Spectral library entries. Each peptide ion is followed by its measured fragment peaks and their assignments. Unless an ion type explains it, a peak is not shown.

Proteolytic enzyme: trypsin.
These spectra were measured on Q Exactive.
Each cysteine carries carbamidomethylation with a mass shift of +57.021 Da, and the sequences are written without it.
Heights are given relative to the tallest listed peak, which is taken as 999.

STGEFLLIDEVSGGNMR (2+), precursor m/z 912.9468
102.0558 42 immonium E
112.0872 24 immonium R-17
120.0815 366 immonium F
159.0767 77 internal-TG
161.0922 64 a2
171.0767 96 b2-18
175.1196 158 y1
187.0720 167 internal-GE
187.1076 17 internal-VS
189.0872 98 b2
199.1811 68 internal-LL-28
201.1241 57 internal-ID-28
227.1754 51 internal-LL
228.0986 205 b3-18
229.1186 28 internal-ID
233.1659 80 internal-FL-28
245.0785 19 internal-DE
246.1085 48 b3
249.1253 22 internal-EF-28
261.1601 144 internal-FL
270.1094 66 internal-TGE-18
277.1187 96 internal-EF
288.1188 116 internal-TGE
306.1586 26 y2
316.1268 35 internal-SGGN
334.1407 252 internal-GEF
347.1582 60 a4
357.1403 135 b4-18
375.1515 134 b4
403.1743 32 y3-17
435.1881 25 internal-TGEF
447.2252 44 internal-GEFL
457.2304 23 internal-IDEV
477.2209 27 y4
494.2241 70 a5
504.2089 111 b5-18
517.2193 19 y5-17
522.2198 72 b5
534.2454 162 y5
604.2520 58 y6-17
607.3068 30 a6
617.2931 127 b6-18
621.2792 378 y6
635.3032 78 b6
720.3469 338 y7
748.3824 30 b7
831.3751 113 y8-18
849.3870 655 y8
947.3879 45 y9-17
964.4185 958 y9
1077.5022 999 y10
1190.5858 983 y11
1303.6692 326 y12
1450.7329 215 y13
Estimated confidence: near certain